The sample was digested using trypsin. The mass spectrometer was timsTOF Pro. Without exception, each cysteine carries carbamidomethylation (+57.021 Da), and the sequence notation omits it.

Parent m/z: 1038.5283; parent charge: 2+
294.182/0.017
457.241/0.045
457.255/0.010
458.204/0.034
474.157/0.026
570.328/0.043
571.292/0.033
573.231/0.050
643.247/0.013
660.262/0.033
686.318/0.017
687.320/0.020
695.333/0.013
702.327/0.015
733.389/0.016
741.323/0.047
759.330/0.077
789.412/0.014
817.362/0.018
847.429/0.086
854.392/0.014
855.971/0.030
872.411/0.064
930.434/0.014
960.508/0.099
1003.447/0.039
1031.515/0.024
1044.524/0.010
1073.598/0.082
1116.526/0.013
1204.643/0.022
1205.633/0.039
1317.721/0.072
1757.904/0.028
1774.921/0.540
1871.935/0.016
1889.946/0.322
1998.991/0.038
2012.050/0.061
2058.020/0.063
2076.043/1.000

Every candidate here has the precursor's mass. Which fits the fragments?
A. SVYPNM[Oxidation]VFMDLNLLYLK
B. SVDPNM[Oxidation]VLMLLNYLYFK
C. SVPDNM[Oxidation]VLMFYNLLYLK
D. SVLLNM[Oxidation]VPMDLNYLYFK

B, SVDPNM[Oxidation]VLMLLNYLYFK. Matched b and y ions per candidate: 1 for A, 16 for B, 8 for C and 8 for D.

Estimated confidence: high
Interpreted peaks: {"y2+": 294.182, "y3+": 457.241, "y4+": 570.328, "y5+": 733.389, "y6+": 847.429, "y7+": 960.508, "y8+": 1073.598, "y9+": 1204.643, "y10+": 1317.721, "y14+": 1774.921, "y15+": 1889.946, "b6+": 660.262, "b7+": 759.330, "b8+": 872.411, "b9+": 1003.447, "b10+": 1116.526, "y14-NH3+": 1757.904, "y15-H2O+": 1871.935, "b7-CH4SO+": 695.333, "b7-H2O+": 741.323, "precursor+": 2076.043, "internal PNM[Oxidation]V": 458.204, "internal PNM[Oxidation]VLM": 702.327}